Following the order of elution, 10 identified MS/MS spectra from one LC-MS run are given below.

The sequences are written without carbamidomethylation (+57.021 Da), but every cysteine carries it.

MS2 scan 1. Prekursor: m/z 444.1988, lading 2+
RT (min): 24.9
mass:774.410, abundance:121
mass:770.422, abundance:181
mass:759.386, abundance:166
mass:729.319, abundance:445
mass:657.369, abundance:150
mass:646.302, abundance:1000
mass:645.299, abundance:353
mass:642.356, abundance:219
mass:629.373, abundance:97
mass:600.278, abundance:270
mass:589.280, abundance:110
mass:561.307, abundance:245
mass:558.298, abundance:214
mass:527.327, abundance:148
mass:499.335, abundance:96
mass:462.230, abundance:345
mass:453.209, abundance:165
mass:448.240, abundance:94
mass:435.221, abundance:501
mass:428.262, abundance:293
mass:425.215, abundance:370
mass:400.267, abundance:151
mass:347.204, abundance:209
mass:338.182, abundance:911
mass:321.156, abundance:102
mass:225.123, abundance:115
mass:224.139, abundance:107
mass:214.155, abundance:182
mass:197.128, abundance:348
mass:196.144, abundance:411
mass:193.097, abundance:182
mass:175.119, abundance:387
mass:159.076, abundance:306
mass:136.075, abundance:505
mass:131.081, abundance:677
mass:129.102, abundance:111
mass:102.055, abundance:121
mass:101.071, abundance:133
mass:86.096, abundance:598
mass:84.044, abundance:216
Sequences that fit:
1. SAEFDYR | 99%
Peaks accounted for:
ion	m/z
imm E-H2O	84.044
imm E	102.055
a2	131.081
imm Y	136.075
b2	159.076
y1	175.119
y2-NH3	321.156
y2	338.182
y3	453.209
y4	600.278
y5	729.319

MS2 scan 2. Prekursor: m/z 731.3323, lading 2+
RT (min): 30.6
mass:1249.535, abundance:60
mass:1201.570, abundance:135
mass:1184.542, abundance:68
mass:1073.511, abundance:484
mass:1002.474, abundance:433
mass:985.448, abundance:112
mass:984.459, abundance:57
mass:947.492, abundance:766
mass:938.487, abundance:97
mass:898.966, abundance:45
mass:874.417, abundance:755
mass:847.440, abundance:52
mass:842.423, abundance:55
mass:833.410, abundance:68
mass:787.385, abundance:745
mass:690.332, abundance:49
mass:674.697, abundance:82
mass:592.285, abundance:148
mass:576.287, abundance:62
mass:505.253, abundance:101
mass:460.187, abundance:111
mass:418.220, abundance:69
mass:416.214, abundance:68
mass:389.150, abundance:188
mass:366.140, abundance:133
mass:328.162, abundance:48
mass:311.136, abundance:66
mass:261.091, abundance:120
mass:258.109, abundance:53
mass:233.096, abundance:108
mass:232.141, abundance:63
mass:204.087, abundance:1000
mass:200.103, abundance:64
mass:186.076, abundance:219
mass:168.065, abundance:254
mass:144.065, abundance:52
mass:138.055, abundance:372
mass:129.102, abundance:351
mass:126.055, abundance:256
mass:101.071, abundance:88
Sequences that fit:
1. MEQAQSPNASWGR | 99%
Peaks accounted for:
ion	m/z
imm Q	101.071
QA internal	200.103
y2	232.141
a2	233.096
EQ internal	258.109
b2	261.091
QAQ internal	328.162
b3	389.150
y3	418.220
b4	460.187
y4	505.253
y5	576.287
y11-H2O^2+	592.285
y6	690.332
y7	787.385
y8	874.417
y9-H2O	984.459
y9-NH3	985.448
y9	1002.474
y10	1073.511
y11-NH3	1184.542
y11	1201.570

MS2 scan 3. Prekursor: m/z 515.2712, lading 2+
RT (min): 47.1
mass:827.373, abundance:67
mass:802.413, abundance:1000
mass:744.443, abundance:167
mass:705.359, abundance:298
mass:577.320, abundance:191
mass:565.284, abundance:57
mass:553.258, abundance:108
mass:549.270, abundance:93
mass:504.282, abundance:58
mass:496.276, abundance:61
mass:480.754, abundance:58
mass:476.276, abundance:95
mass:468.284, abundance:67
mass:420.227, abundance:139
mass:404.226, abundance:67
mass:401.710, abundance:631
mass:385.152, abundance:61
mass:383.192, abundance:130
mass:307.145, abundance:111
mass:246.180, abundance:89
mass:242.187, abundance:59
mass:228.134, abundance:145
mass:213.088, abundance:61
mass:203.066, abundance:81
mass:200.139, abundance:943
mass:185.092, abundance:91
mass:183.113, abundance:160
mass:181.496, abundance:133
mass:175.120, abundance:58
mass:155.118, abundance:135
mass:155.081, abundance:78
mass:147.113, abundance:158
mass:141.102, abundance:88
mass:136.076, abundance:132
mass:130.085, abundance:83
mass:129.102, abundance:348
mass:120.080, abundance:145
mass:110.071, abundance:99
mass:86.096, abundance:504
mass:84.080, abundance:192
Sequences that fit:
1. NIPGVELCK | 90%
Peaks accounted for:
ion	m/z
imm K-NH3	84.080
imm L/I	86.096
y1-H2O	129.102
y1-NH3	130.085
y1	147.113
PG internal	155.081
a2	200.139
b2	228.134
y2	307.145
PGVE internal	383.192
y7^2+	401.710
y3	420.227
PGVEL internal	496.276
y4	549.270
y6	705.359
y7	802.413

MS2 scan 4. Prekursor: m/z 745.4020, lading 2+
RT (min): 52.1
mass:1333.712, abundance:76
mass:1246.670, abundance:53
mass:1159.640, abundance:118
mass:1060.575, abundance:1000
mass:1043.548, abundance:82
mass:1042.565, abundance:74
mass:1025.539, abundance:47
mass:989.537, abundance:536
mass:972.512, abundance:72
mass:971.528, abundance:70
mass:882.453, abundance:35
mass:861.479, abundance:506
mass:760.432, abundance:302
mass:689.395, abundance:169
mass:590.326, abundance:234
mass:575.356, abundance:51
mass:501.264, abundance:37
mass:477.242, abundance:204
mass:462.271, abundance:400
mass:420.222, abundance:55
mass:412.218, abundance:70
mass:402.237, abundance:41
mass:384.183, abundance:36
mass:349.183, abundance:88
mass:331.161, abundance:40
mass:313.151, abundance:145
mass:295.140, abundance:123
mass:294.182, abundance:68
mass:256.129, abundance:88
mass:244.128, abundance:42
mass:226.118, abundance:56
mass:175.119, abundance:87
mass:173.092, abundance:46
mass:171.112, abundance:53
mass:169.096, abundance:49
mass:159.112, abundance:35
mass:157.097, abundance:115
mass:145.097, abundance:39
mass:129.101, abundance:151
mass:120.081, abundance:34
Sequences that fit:
1. GVSSVAQTAVLGASSR | 99%
Peaks accounted for:
ion	m/z
a2	129.101
TA-CO internal	145.097
b2	157.097
VA internal	171.112
TA internal	173.092
y1	175.119
b3-H2O	226.118
b3	244.128
b4-H2O	313.151
b4	331.161
y3	349.183
b5-H2O	412.218
y4	420.222
y5	477.242
b6	501.264
y6	590.326
y7	689.395
y8	760.432
y9	861.479
y10-H2O	971.528
y10-NH3	972.512
y10	989.537
y11-H2O	1042.565
y11-NH3	1043.548
y11	1060.575
y12	1159.640
y13	1246.670
y14	1333.712

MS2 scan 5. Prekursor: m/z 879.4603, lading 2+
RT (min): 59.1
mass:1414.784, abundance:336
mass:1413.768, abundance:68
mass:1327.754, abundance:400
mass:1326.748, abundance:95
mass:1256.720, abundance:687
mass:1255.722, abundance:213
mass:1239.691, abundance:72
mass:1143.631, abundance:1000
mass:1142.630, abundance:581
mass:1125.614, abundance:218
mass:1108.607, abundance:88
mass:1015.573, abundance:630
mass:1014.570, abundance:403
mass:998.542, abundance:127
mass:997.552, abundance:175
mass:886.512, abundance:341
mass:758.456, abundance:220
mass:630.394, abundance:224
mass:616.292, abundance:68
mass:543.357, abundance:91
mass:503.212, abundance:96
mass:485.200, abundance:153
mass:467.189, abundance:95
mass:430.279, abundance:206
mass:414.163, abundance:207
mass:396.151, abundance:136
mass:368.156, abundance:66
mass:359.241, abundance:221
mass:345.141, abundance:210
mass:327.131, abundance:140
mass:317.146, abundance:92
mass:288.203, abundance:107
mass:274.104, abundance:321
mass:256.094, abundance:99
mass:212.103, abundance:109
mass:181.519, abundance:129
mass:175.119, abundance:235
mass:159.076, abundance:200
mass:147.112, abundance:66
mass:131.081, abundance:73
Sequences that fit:
1. SADASALQQQQSLAALR | 99%
Peaks accounted for:
ion	m/z
a2	131.081
b2	159.076
y1	175.119
b3-H2O	256.094
b3	274.104
y2	288.203
a4	317.146
b4-H2O	327.131
b4	345.141
y3	359.241
b5-H2O	414.163
y4	430.279
b6-H2O	485.200
b6	503.212
y5	543.357
b7	616.292
y6	630.394
y7	758.456
y8	886.512
y9-NH3	997.552
y9	1014.570
y10-NH3	1125.614
y10	1142.630
y11	1255.722
y12	1326.748
y13	1413.768

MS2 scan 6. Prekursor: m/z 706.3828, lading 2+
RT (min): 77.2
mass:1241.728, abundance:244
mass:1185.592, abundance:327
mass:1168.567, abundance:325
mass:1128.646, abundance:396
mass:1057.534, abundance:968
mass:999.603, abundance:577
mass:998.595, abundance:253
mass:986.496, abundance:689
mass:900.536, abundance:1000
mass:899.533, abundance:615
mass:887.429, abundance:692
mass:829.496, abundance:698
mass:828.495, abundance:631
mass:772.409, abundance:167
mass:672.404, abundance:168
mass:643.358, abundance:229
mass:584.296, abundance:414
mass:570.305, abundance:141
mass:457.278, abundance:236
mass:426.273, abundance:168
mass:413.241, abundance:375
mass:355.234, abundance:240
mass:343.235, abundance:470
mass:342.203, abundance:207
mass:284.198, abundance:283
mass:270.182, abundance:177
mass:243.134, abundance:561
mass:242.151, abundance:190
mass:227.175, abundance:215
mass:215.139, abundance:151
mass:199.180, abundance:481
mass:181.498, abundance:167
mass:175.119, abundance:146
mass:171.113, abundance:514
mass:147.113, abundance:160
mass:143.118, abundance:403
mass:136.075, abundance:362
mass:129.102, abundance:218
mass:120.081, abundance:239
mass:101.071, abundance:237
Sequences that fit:
1. LLQAVDEWNPVK | 99%
Peaks accounted for:
ion	m/z
imm Q	101.071
y1-H2O	129.102
y1	147.113
a2	199.180
b2	227.175
y3	343.235
b3	355.234
b4	426.273
y4	457.278
y10-H2O^2+	584.296
y5	643.358
y6	772.409
y7	887.429
y8	986.496
y9	1057.534
y10-NH3	1168.567
y10	1185.592

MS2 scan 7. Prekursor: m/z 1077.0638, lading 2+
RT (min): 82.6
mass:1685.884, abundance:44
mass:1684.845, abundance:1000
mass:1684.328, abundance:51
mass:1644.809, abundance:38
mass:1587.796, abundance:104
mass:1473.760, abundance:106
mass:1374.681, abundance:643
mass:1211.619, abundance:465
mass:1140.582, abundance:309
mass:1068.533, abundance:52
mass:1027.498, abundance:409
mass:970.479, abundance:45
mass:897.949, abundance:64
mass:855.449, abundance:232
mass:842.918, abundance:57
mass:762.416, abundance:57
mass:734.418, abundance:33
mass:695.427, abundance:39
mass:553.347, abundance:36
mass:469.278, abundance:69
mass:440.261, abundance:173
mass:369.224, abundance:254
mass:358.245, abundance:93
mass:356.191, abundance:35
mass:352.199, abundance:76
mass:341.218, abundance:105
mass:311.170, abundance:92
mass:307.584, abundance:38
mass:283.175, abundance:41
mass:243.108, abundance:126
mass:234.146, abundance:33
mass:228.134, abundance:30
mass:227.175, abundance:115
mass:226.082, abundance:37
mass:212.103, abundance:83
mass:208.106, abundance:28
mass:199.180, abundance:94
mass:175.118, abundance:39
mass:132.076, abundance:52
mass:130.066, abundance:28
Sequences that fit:
1. LLNQPNVYALGDCAAIAPPR | 99%
Peaks accounted for:
ion	m/z
y1	175.118
a2	199.180
PN internal	212.103
b2	227.175
LN internal	228.134
NQ internal	243.108
PNV internal	311.170
b3	341.218
y3-NH3	352.199
LNQ internal	356.191
y3	369.224
y4	440.261
b4	469.278
y5	553.347
b7-NH3	762.416
y8	855.449
y17-H2O^2+	897.949
y9	970.479
y10	1027.498
y11	1140.582
y12	1211.619
y13	1374.681
y14	1473.760
y15	1587.796
y16	1684.845

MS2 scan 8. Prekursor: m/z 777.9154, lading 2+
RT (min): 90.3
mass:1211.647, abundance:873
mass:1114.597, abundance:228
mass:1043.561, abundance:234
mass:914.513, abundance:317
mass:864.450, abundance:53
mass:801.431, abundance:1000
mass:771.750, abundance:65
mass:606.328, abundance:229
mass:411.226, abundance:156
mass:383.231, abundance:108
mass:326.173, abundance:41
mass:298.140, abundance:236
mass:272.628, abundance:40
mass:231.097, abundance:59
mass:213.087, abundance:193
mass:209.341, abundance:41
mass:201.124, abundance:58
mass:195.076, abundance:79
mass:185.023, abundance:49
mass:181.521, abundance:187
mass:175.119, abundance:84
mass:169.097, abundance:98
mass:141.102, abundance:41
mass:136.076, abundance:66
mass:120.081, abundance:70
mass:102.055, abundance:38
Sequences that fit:
1. ETLPAELPMLAVDR | 99%
Peaks accounted for:
ion	m/z
a1	102.055
PA-CO internal	141.102
PA internal	169.097
y1	175.119
b2-H2O	213.087
b2	231.097
PAE internal	298.140
b3-H2O	326.173
TLPA internal	383.231
LPAE internal	411.226
y11^2+	606.328
y7	801.431
y8	914.513
y9	1043.561
y10	1114.597
y11	1211.647

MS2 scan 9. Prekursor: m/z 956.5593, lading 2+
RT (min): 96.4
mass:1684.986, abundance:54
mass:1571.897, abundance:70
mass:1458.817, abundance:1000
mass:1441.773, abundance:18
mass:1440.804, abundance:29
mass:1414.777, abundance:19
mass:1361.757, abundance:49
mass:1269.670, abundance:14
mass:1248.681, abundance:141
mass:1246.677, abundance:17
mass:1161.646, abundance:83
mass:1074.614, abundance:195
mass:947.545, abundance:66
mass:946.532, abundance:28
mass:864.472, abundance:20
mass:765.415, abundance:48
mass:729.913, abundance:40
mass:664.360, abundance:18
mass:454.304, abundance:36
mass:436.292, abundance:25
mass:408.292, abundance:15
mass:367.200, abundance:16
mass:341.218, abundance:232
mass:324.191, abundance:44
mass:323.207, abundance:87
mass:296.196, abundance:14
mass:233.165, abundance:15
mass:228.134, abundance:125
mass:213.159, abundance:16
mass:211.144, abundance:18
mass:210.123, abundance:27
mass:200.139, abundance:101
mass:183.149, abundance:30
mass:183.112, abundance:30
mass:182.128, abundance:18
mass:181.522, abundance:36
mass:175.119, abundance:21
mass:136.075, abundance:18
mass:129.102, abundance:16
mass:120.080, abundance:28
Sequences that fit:
1. QVLLPLSSPLVTSTTSLR | 99%
Peaks accounted for:
ion	m/z
y1	175.119
LP-CO internal	183.149
a2	200.139
b2-H2O	210.123
LP internal	211.144
VL internal	213.159
b2	228.134
b3-H2O	323.207
b3-NH3	324.191
b3	341.218
b4-H2O	436.292
b4	454.304
y6	664.360
y14^2+	729.913
y7	765.415
y8	864.472
parent-H2O^2+	947.545
y10	1074.614
y11	1161.646
y12	1248.681
y13	1361.757
y14-H2O	1440.804
y14	1458.817
y15	1571.897
y16	1684.986

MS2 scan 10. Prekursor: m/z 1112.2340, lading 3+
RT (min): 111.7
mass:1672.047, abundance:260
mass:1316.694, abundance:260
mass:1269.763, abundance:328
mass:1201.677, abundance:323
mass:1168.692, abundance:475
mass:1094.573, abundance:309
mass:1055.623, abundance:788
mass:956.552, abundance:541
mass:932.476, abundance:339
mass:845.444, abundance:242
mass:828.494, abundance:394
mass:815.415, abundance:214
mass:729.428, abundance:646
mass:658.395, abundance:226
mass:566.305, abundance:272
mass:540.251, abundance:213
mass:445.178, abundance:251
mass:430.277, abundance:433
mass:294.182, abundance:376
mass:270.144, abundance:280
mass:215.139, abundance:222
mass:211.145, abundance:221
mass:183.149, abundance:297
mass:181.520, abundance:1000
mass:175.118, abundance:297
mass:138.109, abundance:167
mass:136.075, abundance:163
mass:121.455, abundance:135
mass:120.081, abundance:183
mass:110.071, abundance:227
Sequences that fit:
1. SSLEAYM[Oxidation]NHLQATYDDPLTIVQVALDLAAR | 90%
Peaks accounted for:
ion	m/z
imm H	110.071
imm Y	136.075
y1	175.118
PL-CO internal	183.149
PL internal	211.145
LT internal	215.139
b3-H2O	270.144
y4	430.277
y6	658.395
y7	729.428
y8	828.494
y9	956.552
y10	1055.623
y11	1168.692
y12	1269.763

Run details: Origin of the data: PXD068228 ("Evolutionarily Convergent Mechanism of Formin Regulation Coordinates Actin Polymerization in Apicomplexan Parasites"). The sample derives from Toxoplasma gondii ME49. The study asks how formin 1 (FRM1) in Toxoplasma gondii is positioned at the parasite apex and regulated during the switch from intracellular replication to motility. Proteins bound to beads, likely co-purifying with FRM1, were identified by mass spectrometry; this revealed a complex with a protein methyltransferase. The sample: strain: ME49; extract: in-gel tryptic digest. Cleaved with trypsin. MS instrument: Orbitrap Eclipse.